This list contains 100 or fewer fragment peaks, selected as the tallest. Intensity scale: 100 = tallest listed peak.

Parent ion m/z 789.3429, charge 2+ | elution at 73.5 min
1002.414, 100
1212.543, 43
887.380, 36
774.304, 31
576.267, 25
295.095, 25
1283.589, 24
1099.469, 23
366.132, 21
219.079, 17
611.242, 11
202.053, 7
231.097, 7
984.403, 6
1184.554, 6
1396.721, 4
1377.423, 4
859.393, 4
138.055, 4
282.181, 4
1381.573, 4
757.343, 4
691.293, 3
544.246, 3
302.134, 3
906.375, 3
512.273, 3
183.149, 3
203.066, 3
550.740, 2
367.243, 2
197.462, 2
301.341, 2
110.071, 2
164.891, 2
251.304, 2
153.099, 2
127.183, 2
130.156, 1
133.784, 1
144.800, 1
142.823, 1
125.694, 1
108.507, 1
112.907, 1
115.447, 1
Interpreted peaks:
y2 +M[Oxidation]E 295.095
y3 +A 366.132
y5 +PI 576.267
y6 +D 691.293
b6 611.242
b7 +Y 774.304
b8 +I 887.380
b9 +D 1002.414
b10 +P 1099.469
b11 +I 1212.543
b12 +A 1283.589
y2-CH4SO 231.097
y3-CH4SO 302.134
y5-CH4SO 512.273
b9-H2O 984.403
a8 859.393
a11 1184.554
p-CH4SO++ 757.343
int(AM[Oxidation]) 219.079
int(PIA) 282.181
immonium H 110.071
Putative peptide: HGSEEAYIDPIAM[Oxidation]E (secure, 99%)
Modifications: oxidation on M13 | Molecular formula: C67H100N16O26S | Calculated mass: 1576.6715 Da | Share of listed intensity explained: 87% | Protein match: Linker for activation of T-cells family member 2 (LAT2, Q9GZY6) | Protein's organism: Homo sapiens | Precursor neutral mass: 1576.671 Da

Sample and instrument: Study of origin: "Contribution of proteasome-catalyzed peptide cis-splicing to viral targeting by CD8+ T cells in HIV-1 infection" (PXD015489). Species: Homo sapiens. Cells lysed, HLA-I complexes immunoprecipitated with W6/32, peptides acid-eluted, RP-HPLC fractionated (odd/even pools without beta2-microglobulin), label-free LC-MS/MS on Orbitrap Fusion Lumos with de novo sequencing. Recorded for this sample: strain: CD4.221 HLA-C*03:03 transfectant; material: B cell line cells; treatment: HIV-1 NL4-3 infection; extract: HLA class I-bound peptides (W6/32 immunoprecipitation). The experiment did not involve protease digestion of the sample. Analysis was carried out on Orbitrap Fusion Lumos.